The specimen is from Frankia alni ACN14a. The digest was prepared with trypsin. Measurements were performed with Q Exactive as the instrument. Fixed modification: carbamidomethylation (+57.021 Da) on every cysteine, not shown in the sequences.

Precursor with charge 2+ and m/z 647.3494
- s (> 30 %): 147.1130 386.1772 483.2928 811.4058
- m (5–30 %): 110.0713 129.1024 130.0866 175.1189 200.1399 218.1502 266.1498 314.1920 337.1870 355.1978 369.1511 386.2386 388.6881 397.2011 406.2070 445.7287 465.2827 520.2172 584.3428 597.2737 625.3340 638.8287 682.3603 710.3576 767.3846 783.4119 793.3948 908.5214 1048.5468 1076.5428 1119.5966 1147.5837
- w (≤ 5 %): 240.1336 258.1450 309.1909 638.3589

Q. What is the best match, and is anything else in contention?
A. RNDPNITPPAAK, 0.99

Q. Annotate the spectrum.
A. y5 483.2928; b3 386.1772; b7 811.4058; y1 147.1130; y9 908.5214; PPA internal 266.1498; y2 218.1502; y1-H2O 129.1024; PPAA internal 337.1870; b7-H2O 793.3948; y4 386.2386; b6 710.3576; b7-H2O++ 397.2011; a7 783.4119; b10 1076.5428; y1-NH3 130.0866; b5 597.2737; b11 1147.5837; b7++ 406.2070; y6 584.3428; a11 1119.5966; a6 682.3603; a10 1048.5468; b8-H2O++ 445.7287; y2-H2O 200.1399; b3-NH3 369.1511; PAA internal 240.1336

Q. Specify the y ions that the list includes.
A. y1, y2, y4, y5, y6 and y9.